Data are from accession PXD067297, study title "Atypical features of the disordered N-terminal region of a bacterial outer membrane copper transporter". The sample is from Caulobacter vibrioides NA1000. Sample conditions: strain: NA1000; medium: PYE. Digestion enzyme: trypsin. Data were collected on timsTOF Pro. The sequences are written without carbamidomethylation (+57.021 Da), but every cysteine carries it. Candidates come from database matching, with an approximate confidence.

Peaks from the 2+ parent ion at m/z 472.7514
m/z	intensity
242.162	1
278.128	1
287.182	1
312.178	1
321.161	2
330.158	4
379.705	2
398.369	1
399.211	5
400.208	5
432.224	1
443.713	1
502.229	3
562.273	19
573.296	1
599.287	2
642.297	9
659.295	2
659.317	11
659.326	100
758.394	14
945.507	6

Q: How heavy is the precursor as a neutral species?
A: 943.488 Da, the result of (m/z minus 1.00728) times 2.

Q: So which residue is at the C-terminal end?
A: R = arginine.

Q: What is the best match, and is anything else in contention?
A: SVVPYSHR
Confidence: almost certain, 99%
Lower-ranked matches: none

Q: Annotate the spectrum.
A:
m/z 312.18: y2+
m/z 321.16: y5-H2O++
m/z 379.71: y6++
m/z 399.21: y3+
m/z 562.27: y4+
m/z 642.30: y5-NH3+
m/z 659.33: y5+
m/z 758.39: y6+